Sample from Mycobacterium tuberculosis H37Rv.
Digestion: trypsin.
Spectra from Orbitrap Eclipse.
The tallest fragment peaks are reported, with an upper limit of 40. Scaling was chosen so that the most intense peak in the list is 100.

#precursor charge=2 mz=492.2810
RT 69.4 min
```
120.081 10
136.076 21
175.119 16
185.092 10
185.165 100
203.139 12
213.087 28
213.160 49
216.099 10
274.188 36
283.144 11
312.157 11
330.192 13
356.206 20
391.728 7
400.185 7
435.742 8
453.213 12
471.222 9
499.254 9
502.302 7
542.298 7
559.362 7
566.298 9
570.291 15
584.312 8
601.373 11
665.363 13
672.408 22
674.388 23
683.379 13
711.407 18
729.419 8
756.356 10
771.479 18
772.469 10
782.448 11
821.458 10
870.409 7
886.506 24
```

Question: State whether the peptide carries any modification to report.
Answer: None to report.

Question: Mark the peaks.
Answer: y1 at 175.119, a2 at 185.092, b2 at 213.087, y2 at 274.188, b3 at 312.157, y4 at 502.302, y5 at 601.373, y6 at 672.408, y7 at 771.479, y8 at 886.506

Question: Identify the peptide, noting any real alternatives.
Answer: PDVAVLDVR
Certainty: 99%

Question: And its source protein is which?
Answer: DNA-binding transcriptional activator DevR/DosR (devR, P9WMF9), residues 48 to 56.

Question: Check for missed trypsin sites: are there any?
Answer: Missed sites: 0.

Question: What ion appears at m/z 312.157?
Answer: That's b3 at m/z 312.157, in other words the first 3 residues (PDV), charge 1+.

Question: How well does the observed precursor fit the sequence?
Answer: The theoretical value, m/z 492.2796, yields a relative error of +2.7 ppm.